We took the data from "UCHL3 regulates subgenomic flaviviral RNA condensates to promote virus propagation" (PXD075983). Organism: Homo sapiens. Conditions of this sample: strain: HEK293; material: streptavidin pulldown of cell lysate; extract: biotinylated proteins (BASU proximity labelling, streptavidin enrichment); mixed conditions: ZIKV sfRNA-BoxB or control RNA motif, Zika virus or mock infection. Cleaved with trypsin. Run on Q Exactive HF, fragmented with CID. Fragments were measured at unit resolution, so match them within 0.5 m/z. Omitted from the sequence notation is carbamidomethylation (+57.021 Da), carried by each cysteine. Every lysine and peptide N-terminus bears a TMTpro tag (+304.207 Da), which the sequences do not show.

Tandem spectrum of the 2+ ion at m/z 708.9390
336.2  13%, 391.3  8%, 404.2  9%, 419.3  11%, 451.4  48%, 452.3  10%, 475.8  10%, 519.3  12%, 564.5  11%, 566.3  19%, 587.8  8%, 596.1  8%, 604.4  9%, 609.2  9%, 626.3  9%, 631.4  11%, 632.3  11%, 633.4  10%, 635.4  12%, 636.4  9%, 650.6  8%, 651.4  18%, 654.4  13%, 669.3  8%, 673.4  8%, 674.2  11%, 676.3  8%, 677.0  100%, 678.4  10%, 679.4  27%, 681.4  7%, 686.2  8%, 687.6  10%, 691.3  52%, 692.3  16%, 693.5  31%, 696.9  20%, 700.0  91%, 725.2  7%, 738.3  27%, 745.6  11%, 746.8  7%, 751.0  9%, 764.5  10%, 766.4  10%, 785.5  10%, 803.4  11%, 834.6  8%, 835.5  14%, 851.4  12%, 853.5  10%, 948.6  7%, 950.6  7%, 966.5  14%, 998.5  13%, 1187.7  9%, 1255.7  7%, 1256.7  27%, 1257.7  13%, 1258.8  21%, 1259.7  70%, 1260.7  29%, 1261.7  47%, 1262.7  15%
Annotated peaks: 451.4 y1, 564.5 y2, 851.4 y5, 998.5 y6, 419.3 b1, 566.3 b2, 679.4 b3, 766.4 b4, 853.5 b5, 966.5 b6, 834.6 y5-NH3, 835.5 b5-H2O, 948.6 b6-H2O, 391.3 a1, 651.4 y3 or a3, 738.3 y4 or a4, 700.0 precursor-H2O²⁺, 452.3 y1 isotope
Assignment: NFLSSLK
Probability: 95%
Calculated monoisotopic mass: 1415.8633 Da; Mass error: +0.1 ppm; Bonds covered: 6 of 6; Measured neutral mass: 1415.863 Da; Stretches of unproven order: none